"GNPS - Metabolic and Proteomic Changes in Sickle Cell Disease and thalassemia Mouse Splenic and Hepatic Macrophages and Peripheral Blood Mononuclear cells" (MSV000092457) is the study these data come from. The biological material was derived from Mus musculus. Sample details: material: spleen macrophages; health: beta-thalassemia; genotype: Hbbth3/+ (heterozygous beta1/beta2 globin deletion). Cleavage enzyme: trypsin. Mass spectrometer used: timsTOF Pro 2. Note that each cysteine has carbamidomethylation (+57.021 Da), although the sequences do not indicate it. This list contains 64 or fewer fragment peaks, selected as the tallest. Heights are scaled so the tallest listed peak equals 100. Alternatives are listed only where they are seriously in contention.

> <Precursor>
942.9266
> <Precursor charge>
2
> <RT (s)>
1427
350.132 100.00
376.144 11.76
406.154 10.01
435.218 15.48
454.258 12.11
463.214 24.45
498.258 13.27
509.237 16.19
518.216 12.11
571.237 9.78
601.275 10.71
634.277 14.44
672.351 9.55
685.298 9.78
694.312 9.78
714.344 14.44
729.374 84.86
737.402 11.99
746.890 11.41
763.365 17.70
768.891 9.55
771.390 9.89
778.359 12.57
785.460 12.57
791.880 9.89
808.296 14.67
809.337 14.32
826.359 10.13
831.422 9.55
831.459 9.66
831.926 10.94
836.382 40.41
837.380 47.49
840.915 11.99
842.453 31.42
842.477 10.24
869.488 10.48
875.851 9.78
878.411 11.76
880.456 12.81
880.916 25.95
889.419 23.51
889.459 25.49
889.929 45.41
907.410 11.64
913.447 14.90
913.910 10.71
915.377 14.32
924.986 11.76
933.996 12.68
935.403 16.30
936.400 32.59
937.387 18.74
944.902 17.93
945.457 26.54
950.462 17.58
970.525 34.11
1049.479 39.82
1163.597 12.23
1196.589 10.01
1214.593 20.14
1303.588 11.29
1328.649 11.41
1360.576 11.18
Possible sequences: none found
Precursor neutral mass: 1883.839 Da